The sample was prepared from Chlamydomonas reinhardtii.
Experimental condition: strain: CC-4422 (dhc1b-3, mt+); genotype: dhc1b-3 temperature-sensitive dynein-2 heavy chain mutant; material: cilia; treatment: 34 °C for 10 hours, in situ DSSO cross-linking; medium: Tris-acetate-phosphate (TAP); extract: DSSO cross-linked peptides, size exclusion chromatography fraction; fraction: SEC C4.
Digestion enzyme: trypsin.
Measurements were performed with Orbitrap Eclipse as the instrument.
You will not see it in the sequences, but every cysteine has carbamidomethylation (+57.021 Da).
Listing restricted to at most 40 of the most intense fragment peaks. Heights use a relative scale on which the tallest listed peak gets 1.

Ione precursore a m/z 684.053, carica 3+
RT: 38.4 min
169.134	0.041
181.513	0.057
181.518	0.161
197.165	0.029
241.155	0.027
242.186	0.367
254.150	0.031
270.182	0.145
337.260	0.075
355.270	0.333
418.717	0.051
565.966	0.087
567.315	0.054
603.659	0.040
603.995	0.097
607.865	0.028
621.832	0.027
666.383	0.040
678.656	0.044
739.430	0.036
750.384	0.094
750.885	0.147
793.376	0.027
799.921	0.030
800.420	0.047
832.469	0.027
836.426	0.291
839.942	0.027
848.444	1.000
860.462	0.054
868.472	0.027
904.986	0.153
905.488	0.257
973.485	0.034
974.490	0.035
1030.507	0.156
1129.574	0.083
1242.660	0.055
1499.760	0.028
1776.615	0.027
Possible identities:
- LKIPVGAELVGHPTTGAAYR, 0.90
Modified residues: none; Calculated monoisotopic mass: 2049.1371 Da; Explained intensity: 84%; Backbone bonds with an ion: 9 of 19; Protein: ABC transporter domain-containing protein (CHLRE_14g613950v5, A0A2K3CXF3); Residues: 894-913; Taxon: Chlamydomonas reinhardtii; Measured neutral mass: 2049.137 Da
Labelled peaks:
169.134	0.041 <b3-H2O(2+)>
181.513	0.057 <?>
181.518	0.161 <?>
197.165	0.029 <?>
241.155	0.027 <?>
242.186	0.367 <b2>
254.150	0.031 <int(PVG)>
270.182	0.145 <int(LVG)>
337.260	0.075 <b3-H2O>
355.270	0.333 <b3>
418.717	0.051 <y8(2+)>
565.966	0.087 <y17(3+)>
567.315	0.054 <int(PVGAEL)>
603.659	0.040 <y18(3+)>
603.995	0.097 <?>
607.865	0.028 <b12(2+)>
621.832	0.027 <y12(2+)>
666.383	0.040 <?>
678.656	0.044 <?>
739.430	0.036 <?>
750.384	0.094 <y15(2+)>
750.885	0.147 <y15(2+) isotope>
793.376	0.027 <?>
799.921	0.030 <y16(2+)>
800.420	0.047 <y16(2+) isotope>
832.469	0.027 <?>
836.426	0.291 <y8>
839.942	0.027 <?>
848.444	1.000 <y17(2+)>
860.462	0.054 <?>
868.472	0.027 <?>
904.986	0.153 <y18(2+)>
905.488	0.257 <y18(2+) isotope>
973.485	0.034 <y9>
974.490	0.035 <y9 isotope>
1030.507	0.156 <y10>
1129.574	0.083 <y11>
1242.660	0.055 <y12>
1499.760	0.028 <y15>
1776.615	0.027 <?>